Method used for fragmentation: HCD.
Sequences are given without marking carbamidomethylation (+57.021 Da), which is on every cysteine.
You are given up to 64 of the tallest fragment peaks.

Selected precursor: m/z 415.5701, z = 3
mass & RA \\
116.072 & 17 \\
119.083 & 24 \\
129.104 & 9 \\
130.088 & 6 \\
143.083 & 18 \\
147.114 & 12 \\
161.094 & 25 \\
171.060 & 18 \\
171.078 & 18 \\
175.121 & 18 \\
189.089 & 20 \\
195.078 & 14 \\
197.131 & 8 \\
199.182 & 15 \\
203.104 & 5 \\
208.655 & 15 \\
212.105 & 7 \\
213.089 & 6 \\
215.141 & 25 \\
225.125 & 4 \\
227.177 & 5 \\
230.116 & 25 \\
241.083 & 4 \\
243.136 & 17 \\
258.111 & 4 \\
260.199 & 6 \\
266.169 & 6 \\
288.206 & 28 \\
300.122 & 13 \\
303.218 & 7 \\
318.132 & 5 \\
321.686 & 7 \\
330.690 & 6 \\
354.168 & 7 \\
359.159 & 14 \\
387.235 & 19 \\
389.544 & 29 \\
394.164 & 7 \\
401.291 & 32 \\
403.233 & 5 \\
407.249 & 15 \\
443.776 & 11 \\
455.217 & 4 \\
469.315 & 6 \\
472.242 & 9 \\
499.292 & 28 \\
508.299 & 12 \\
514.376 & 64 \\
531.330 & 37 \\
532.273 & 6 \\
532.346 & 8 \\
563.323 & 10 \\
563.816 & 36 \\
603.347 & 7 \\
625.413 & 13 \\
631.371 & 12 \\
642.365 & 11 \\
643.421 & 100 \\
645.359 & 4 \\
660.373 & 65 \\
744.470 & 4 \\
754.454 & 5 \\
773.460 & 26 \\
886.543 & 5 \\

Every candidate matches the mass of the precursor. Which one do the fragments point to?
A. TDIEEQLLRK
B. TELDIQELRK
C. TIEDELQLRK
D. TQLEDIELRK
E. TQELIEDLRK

E, namely TQELIEDLRK. b and y ions matched to peaks: 3 for A, 3 for B, 4 for C, 8 for D and 15 for E.

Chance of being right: 0.99
Peak annotations:
- y1-18, 129.104
- y1-17, 130.088
- y1, 147.114
- y3^2, 208.655
- b2-18, 212.105
- b2-17, 213.089
- b2, 230.116
- y4^2, 266.169
- y2, 303.218
- y5-18^2, 321.686
- y5^2, 330.690
- b3, 359.159
- y6^2, 387.235
- y7^2, 443.776
- b4-17, 455.217
- b4, 472.242
- y8-18^2, 499.292
- y8^2, 508.299
- y4, 531.330
- y9-18^2, 563.323
- y9-17^2, 563.816
- y5-18, 642.365
- y5, 660.373
- y6, 773.460
- y7, 886.543